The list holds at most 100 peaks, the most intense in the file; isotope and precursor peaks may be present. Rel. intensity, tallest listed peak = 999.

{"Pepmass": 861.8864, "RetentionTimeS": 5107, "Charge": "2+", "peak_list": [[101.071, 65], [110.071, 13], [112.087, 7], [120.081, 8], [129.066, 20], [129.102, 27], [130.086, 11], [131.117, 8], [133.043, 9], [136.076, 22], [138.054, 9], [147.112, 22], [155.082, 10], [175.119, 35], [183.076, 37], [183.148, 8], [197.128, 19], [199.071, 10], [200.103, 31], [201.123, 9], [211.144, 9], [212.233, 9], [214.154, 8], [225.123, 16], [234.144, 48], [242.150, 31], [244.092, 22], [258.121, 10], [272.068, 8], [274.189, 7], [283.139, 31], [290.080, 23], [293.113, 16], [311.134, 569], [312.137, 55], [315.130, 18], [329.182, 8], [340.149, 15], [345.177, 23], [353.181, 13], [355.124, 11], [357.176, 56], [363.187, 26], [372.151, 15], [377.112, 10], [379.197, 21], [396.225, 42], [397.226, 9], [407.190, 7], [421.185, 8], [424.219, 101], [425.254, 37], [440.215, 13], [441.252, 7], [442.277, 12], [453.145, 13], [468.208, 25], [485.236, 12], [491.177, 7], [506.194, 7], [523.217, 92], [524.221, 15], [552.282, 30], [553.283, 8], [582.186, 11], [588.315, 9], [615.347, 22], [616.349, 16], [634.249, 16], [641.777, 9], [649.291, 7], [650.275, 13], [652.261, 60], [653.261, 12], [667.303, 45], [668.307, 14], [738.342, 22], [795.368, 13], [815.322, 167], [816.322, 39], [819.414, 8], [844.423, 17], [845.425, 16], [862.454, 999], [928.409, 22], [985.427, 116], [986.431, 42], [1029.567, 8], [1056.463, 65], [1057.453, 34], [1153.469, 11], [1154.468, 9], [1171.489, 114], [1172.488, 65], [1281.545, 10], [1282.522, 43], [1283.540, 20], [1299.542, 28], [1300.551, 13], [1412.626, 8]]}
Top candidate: [-17.0265]-QAQLQDAGIYEC[+57.0215]ESK, probability 0.99
Theoretical neutral mass: 1721.7567 Da
Precursor error: +0.9 ppm
Backbone bonds with an ion: 13 of 14
Protein's organism: Mus musculus
Observed mass: 1721.758 Da
Stretches of unproven order: Q1-A2
Peaks accounted for: 311.134 -> b3; 815.322 -> y6; 985.427 -> y8; 1171.489 -> y10; 424.219 -> b4; 523.217 -> y4; 101.071 -> Q immonium; 1172.488 -> y10 M+1; 1056.463 -> y9; 652.261 -> y5; 357.176 -> LQD internal; 312.137 -> b3 M+1; 234.144 -> y2; 667.303 -> b6; 1282.522 -> y11-NH3; 396.225 -> a4; 986.431 -> y8 M+1; 816.322 -> y6 M+1; 183.076 -> b2; 200.103 -> AQ internal; 283.139 -> a3; 242.150 -> QL internal; 552.282 -> b5; 1299.542 -> y11; 129.102 -> y1-H2O; 363.187 -> y3; 290.080 -> EC[+57.0215] internal; 345.177 -> y3-H2O; 738.342 -> b7; 147.112 -> y1; 928.409 -> y7; 244.092 -> QD internal; 136.076 -> Y immonium; 129.066 -> AG internal; 315.130 -> QDA internal; 293.113 -> YE internal; 634.249 -> y5-H2O; 524.221 -> y4 M+1; 372.151 -> QDAG internal; 668.307 -> b6 M+1; 1300.551 -> y11 M+1; 650.275 -> y11++; 795.368 -> b8; 453.145 -> YEC[+57.0215] internal; 485.236 -> QLQD internal; 653.261 -> y5 M+1; 1153.469 -> y10-H2O; 582.186 -> YEC[+57.0215]E internal; 130.086 -> y1-NH3; 1281.545 -> y11-H2O; 377.112 -> C[+57.0215]ES internal; 155.082 -> a2; 1154.468 -> y10-H2O M+1; 133.043 -> C(cam) immonium; 397.226 -> a4 M+1; 1412.626 -> y12; 214.154 -> QL-CO internal; 553.283 -> b5 M+1; 272.068 -> EC[+57.0215]-H2O internal; 649.291 -> b6-H2O; 506.194 -> y4-NH3; 407.190 -> b4-NH3

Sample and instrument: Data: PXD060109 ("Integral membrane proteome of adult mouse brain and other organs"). Organism of origin: Mus musculus. The sample: genotype: wild type; material: spleen; extract: integral membrane fraction (carbonate-extracted); time: adult. Digestion: trypsin.